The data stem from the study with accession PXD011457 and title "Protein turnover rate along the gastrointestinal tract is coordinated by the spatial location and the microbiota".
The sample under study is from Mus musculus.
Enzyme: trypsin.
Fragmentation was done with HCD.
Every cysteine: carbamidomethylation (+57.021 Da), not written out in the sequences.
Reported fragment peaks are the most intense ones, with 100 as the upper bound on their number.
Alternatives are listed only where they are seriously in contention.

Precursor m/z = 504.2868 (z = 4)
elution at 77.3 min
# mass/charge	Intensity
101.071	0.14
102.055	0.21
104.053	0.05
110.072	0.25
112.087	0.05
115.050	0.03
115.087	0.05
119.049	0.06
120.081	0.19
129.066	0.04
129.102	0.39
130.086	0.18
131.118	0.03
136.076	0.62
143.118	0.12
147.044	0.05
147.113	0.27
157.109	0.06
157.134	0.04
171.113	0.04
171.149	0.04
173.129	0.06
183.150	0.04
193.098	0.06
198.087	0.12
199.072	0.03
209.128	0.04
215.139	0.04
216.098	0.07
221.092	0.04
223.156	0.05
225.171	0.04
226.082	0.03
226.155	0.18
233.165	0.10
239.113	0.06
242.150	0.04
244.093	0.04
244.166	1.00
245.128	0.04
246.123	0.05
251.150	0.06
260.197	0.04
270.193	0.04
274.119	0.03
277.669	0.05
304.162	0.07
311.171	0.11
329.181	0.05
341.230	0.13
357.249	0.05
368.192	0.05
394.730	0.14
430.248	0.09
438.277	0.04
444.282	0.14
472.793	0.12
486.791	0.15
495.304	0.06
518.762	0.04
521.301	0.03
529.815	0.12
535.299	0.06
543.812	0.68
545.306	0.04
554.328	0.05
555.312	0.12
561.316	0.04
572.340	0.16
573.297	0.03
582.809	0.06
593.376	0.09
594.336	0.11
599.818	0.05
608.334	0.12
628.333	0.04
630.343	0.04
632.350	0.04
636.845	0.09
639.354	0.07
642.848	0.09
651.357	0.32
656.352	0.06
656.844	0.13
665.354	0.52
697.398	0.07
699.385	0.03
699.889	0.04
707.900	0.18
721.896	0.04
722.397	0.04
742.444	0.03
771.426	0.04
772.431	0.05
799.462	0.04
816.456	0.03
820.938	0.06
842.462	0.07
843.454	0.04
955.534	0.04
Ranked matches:
1. RIAYGARALNEGGLQSIPK: 0.99
Molecular formula: C88H148N28O26; Mass error: +3.0 ppm; Intensity explained: 67%; Bonds covered: 16 of 18; Taxon: Mus musculus; Measured neutral mass: 2013.118 Da; Order taken from the database: R1-I2, Y4-G5
Annotated peaks:
ion	m/z
immonium Q	101.07
immonium E	102.06
immonium R-NH3	112.09
int. GG	115.05
int. GA	129.07
y1-H2O	129.10
y1-NH3	130.09
immonium Y	136.08
int. GL-CO	143.12
y1	147.11
int. GL	171.11
int. YG-CO	193.10
int. QS-H2O	198.09
int. QS	216.10
int. YG	221.09
int. NE-H2O	226.08
y2-H2O	226.16
int. LQ	242.15
int. NE	244.09
y2	244.17
b2	270.19
y5-H2O(2+)	277.67
int. LQS-H2O	311.17
int. LQS	329.18
b3	341.23
y3	357.25
b7(2+)	394.73
b8(2+)	430.25
y4	444.28
b9(2+)	486.79
b10-NH3(2+)	535.30
b10(2+)	543.81
y5-H2O	554.33
y5-NH3	555.31
b5	561.32
y5	572.34
b11-NH3(2+)	599.82
b11(2+)	608.33
b12-NH3(2+)	628.33
b6	632.35
b12(2+)	636.85
b13-H2O(2+)	656.35
b13-NH3(2+)	656.84
b13(2+)	665.35
b14(2+)	721.90
b14(2+)+i	722.40
y7	742.44
b7-NH3	771.43
y8	799.46
b8-NH3	842.46